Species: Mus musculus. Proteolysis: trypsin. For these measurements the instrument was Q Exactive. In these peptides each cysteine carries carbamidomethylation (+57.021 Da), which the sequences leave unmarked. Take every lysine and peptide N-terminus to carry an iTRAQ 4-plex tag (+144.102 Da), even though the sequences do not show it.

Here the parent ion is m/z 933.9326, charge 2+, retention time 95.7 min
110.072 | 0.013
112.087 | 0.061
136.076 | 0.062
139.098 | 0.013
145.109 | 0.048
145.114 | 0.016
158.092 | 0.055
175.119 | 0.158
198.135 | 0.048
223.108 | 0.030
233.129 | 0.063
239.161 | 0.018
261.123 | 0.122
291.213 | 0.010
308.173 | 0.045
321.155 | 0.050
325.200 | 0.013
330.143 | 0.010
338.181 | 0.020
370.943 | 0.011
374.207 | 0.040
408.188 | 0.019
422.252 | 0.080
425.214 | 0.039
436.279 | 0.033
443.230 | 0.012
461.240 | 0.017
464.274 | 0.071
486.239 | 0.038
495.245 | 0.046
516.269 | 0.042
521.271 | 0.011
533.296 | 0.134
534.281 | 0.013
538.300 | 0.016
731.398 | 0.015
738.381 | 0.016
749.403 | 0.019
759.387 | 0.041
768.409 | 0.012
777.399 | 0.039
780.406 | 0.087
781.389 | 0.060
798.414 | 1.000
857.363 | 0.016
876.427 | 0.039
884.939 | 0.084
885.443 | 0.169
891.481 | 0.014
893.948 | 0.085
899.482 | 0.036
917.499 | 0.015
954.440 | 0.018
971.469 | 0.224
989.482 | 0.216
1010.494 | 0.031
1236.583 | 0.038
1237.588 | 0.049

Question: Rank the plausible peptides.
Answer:
  YRS[Phospho]PEPDPYLSYR (0.99)

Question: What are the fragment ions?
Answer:
* 112.087 = imm. R-NH3
* 136.076 = imm. Y
* 145.109 = intact tag
* 158.092 = y1-NH3+
* 175.119 = y1+
* 233.129 = PY-CO internal
* 261.123 = PY internal
* 308.173 = b1+
* 321.155 = y2-NH3+
* 338.181 = y2+
* 374.207 = PYL internal
* 408.188 = y3-NH3+
* 425.214 = y3+
* 436.279 = a2+
* 461.240 = PYLS internal
* 464.274 = b2+
* 486.239 = b7-H3PO4++
* 521.271 = y4-NH3+
* 533.296 = b3-H3PO4+
* 538.300 = y4+
* 759.387 = b5-H3PO4+
* 780.406 = y6-H2O+
* 781.389 = y6-NH3+
* 798.414 = y6+
* 857.363 = b5+
* 884.939 = p-H3PO4++
* 885.443 = p-H3PO4++ isotope
* 971.469 = b7-H3PO4+
* 1010.494 = y8+
* 1236.583 = y10+
* 1237.588 = y10+ isotope